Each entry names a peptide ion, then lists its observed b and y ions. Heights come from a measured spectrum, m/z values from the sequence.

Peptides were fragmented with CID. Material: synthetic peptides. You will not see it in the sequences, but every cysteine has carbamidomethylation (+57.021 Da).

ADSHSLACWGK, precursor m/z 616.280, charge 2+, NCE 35
204.134 5 y2
274.103 1 b3
390.214 12 y3
411.162 10 b4
479.732 25 y8 2+
498.194 8 b5
514.716 32 b9 2+
523.248 100 y9 2+
543.227 4 b10 2+
550.244 15 y4
580.761 10 y10 2+
611.278 1 b6
621.281 5 y5
682.315 8 b7
734.365 27 y6
821.397 60 y7
842.346 10 b8
958.456 5 y8
1028.425 11 b9
1045.488 4 y9
1085.447 7 b10

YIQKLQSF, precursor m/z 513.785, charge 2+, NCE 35
166.086 7 y1
253.118 20 y2
277.155 37 b2
375.711 5 y6 2+
381.177 4 y3
387.729 1 b6 2+
405.213 14 b3
431.245 12 b7 2+
432.253 5 y7 2+
494.261 3 y4
533.308 3 b4
622.356 23 y5
646.392 6 b5
750.414 100 y6
774.451 32 b6
861.483 10 b7
863.499 2 y7

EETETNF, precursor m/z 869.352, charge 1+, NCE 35
280.129 2 y2
360.140 5 b3
381.177 24 y3
489.183 21 b4
510.219 10 y4
590.230 57 b5
611.267 51 y5
704.273 100 b6
740.310 2 y6

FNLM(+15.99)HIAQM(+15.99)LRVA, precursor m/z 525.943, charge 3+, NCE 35
330.152 29 b5 2+
345.224 71 y3
367.205 57 y6 2+
386.694 43 b6 2+
402.723 29 y7 2+
422.213 43 b7 2+
458.309 86 y4
459.266 86 y8 2+
486.242 71 b8 2+
559.760 71 b9 2+
605.344 100 y5
616.302 29 b10 2+
659.297 29 b5
694.352 86 b11 2+
714.876 100 y12 2+
733.403 57 y6
743.887 71 b12 2+
804.440 43 y7
843.418 29 b7

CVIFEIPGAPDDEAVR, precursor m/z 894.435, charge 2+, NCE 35
373.190 3 b3
520.259 2 b4
589.294 1 y5
649.301 12 b5
762.385 41 b6
764.886 1 y14 2+
801.374 22 y7
859.438 3 b7
872.411 8 y8
916.460 2 b8
929.432 3 y9
987.497 16 b9
1026.485 100 y10
1139.569 10 y11
1268.612 4 y12
1415.680 5 y13

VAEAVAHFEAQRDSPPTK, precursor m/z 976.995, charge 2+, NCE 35
300.155 3 b3
345.213 9 y3
371.193 8 b4
442.266 48 y4
470.261 4 b5
500.265 3 y9 2+
513.256 4 b10 2+
529.298 69 y5
541.298 8 b6
638.320 3 y11 2+
644.325 10 y6
655.336 6 b12 2+
678.357 21 b7
706.849 19 y12 2+
712.849 8 b13 2+
742.368 19 y13 2+
756.365 6 b14 2+
791.902 4 y14 2+
800.426 14 y7
804.892 5 b15 2+
825.425 25 b8
827.421 19 y15 2+
853.418 6 b16 2+
891.942 8 y16 2+
903.942 16 b17 2+
927.461 6 y17 2+
928.485 25 y8
954.468 31 b9
999.522 17 y9
1025.505 10 b10
1128.564 25 y10
1153.564 9 b11
1275.633 39 y11
1309.665 10 b12
1412.692 25 y12
1424.692 100 b13
1483.729 22 y13
1511.724 38 b14
1653.834 3 y15

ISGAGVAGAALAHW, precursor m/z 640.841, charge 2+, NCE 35
201.123 1 b2
205.097 2 y1
258.145 2 b3
329.182 4 b4
342.156 7 y2
386.203 3 b5
413.193 10 y3
485.272 23 b6
512.272 2 y11 2+
526.277 16 y4
538.796 32 b13 2+
540.783 9 y12 2+
556.309 20 b7
584.299 9 y13 2+
597.314 18 y5
613.330 8 b8
668.352 11 y6
684.367 8 b9
725.373 64 y7
755.405 11 b10
796.410 100 y8
868.489 8 b11
895.478 12 y9
939.526 5 b12
952.500 27 y10
1023.537 3 y11
1076.585 5 b13
1080.558 9 y12
1167.591 3 y13

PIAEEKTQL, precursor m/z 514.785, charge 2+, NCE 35
211.144 25 b2
260.160 1 y2
282.181 9 b3
361.208 3 y3
409.716 1 y7 2+
411.224 10 b4
449.237 15 b8 2+
466.258 2 y8 2+
489.303 6 y4
540.266 7 b5
618.346 15 y5
668.361 5 b6
747.388 15 y6
769.409 3 b7
818.425 100 y7
897.468 2 b8
931.509 6 y8

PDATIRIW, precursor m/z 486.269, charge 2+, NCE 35
205.097 26 y1
213.087 58 b2
284.124 31 b3
294.187 14 y4 2+
318.181 19 y2
327.682 13 b6 2+
344.711 2 y5 2+
380.229 2 y6 2+
384.224 29 b7 2+
385.172 24 b4
437.743 2 y7 2+
474.282 39 y3
498.256 4 b5
587.366 56 y4
654.357 21 b6
688.414 51 y5
759.451 100 y6
767.441 36 b7
874.478 35 y7

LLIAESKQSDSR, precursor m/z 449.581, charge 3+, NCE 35
227.175 13 b2
262.151 5 y2
296.638 1 y5 2+
340.259 2 b3
378.237 1 b7 2+
404.201 3 y7 2+
411.297 1 b4
464.210 1 y4
468.723 2 y8 2+
504.241 10 y9 2+
543.295 3 b10 2+
560.783 100 y10 2+
592.269 1 y5
617.325 5 y11 2+

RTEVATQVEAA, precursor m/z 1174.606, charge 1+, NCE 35
387.199 3 b3
486.267 5 b4
557.304 2 b5
658.352 4 b6
786.410 10 b7
885.479 12 b8
1014.521 100 b9
1085.559 30 b10

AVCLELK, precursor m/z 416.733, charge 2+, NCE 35
147.113 2 y1
171.113 19 b2
260.197 7 y2
331.143 25 b3
381.215 26 y6 2+
389.239 3 y3
444.228 1 b4
502.324 13 y4
573.270 5 b5
662.354 100 y5
686.354 4 b6
761.423 2 y6

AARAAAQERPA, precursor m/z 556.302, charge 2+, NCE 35
187.108 6 y2
299.183 6 b3
343.209 11 y3
370.220 3 b4
441.257 5 b5
463.252 100 b9 2+
472.251 7 y4
485.265 4 y9 2+
511.778 14 b10 2+
512.294 17 b6
520.783 50 y10 2+
600.310 8 y5
640.353 9 b7
671.347 11 y6
742.384 16 y7
769.395 21 b8
813.421 24 y8